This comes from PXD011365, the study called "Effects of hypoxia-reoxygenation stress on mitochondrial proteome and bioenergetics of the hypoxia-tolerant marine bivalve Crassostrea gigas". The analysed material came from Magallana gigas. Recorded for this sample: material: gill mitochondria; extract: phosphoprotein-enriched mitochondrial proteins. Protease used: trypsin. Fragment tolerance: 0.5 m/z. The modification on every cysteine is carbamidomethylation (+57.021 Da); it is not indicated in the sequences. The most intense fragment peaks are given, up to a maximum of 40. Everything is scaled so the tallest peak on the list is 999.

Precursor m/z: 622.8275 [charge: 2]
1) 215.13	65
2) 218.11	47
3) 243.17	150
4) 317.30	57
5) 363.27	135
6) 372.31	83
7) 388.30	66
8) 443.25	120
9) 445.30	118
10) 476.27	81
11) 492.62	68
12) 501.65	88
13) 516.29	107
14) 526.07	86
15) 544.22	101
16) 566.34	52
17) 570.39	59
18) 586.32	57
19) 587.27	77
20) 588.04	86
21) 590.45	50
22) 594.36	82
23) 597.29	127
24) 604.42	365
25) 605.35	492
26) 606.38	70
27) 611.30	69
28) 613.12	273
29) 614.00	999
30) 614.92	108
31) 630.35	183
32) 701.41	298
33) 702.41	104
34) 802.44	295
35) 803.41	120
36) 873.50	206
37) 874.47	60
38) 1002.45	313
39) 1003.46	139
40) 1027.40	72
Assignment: LEEATANAGAVAK 99%
Modified residues: none | Calculated monoisotopic mass: 1243.6408 Da | Precursor error: -0.3 ppm | Matched intensity: 65% | Stretches of unproven order: N7-A8, A12-K13
Assignments:
a2 215.13
y2 218.11
b2 243.17
y3 317.30
b3 372.31
y4 388.30
b4 443.25
y5 445.30
y6 or a5 516.29
b5 544.22
y12^2 566.34
a6 587.27
b6-H2O 597.29
prec-H2O^2 614.00
y7 630.35
y8 701.41
y8+i 702.41
y9 802.44
y9+i 803.41
y10 873.50
y10+i 874.47
y11 1002.45
y11+i 1003.46
b11 1027.40